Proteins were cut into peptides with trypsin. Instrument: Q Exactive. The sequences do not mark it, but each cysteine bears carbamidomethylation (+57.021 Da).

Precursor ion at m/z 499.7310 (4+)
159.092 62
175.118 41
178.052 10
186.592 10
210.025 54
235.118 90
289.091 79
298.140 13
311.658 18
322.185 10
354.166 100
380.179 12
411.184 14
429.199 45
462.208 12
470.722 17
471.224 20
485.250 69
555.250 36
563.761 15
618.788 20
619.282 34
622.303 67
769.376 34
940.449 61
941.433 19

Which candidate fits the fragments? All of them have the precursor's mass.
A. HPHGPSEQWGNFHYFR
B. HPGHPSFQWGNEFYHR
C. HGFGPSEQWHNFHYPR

Answer A: HPHGPSEQWGNFHYFR. Match counts for b and y ions: 12 for A, 6 for B and 1 for C.

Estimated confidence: 0.99
Fragment assignments: [(175.12, "y1"), (322.19, "y2"), (485.25, "y3"), (622.30, "y4"), (311.66, "y4++"), (769.38, "y5"), (940.45, "y7"), (470.72, "y7++"), (563.76, "y8++"), (235.12, "b2"), (186.59, "b3++"), (429.20, "b4"), (462.21, "y7-NH3++"), (555.25, "y8-NH3++"), (619.28, "y9-NH3++"), (354.17, "b3-H2O"), (411.18, "b4-H2O"), (298.14, "b6-H2O++"), (159.09, "immonium W"), (471.22, "y7++ isotope")]